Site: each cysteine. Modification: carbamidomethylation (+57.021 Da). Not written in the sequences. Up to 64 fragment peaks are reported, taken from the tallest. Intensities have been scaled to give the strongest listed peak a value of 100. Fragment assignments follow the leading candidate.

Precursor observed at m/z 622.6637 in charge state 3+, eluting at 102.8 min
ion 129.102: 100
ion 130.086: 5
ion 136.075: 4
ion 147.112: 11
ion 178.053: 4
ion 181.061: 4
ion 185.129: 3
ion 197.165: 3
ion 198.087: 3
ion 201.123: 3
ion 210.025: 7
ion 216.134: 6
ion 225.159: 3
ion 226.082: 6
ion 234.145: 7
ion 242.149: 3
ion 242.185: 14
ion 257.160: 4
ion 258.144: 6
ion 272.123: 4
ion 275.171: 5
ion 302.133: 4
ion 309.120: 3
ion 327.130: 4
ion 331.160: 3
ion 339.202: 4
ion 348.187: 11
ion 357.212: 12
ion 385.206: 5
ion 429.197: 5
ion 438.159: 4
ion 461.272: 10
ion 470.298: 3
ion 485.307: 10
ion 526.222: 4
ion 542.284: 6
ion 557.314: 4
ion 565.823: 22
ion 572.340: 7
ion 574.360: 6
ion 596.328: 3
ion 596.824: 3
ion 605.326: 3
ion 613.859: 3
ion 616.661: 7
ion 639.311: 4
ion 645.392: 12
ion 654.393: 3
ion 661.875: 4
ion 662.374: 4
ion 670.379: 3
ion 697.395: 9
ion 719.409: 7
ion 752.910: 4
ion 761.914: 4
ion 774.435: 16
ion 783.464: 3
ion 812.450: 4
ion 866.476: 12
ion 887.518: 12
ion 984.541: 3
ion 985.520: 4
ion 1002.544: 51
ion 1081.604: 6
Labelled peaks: y1 +K 147.112; y2 +Q 275.171; y4 +PL 485.307; y5 +S 572.340; y6 +F 719.409; y7 +F 866.476; y9 +SK 1081.604; y11++ +LQ 661.875; y12++ +A 697.395; y13++ +E 761.914; y1-H2O 129.102; y1-NH3 130.086; y2-H2O 257.160; y2-NH3 258.144; y10-H2O++ 596.328; y10-NH3++ 596.824; y13-H2O++ 752.910; b2-NH3 226.082; b3-NH3 327.130; b5-H2O 526.222; b6-H2O 639.311; p-H2O+++ 616.661; internal TEA 302.133; internal PLQ 339.202; y11++ 13C 662.374
Candidate sequences:
- QNTEALQSKFFSPLQK (0.99)
Modifications: none; Calculated mass: 1864.9683 Da; Precursor error: +0.5 ppm; Share of listed intensity explained: 46%; Backbone bonds with an ion: 10 of 15; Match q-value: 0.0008; Protein match: 2,4-dienoyl-CoA reductase [(3E)-enoyl-CoA-producing], mitochondrial (DECR1, Q16698); Organism: Homo sapiens; Neutral mass: 1864.969 Da; Order taken from the database: Q1-T3, L6-Q7, S8-K9, P13-L14

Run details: Organisms in this study: Homo sapiens and Mus musculus. Protease: trypsin. Acquisition instrument: Q Exactive.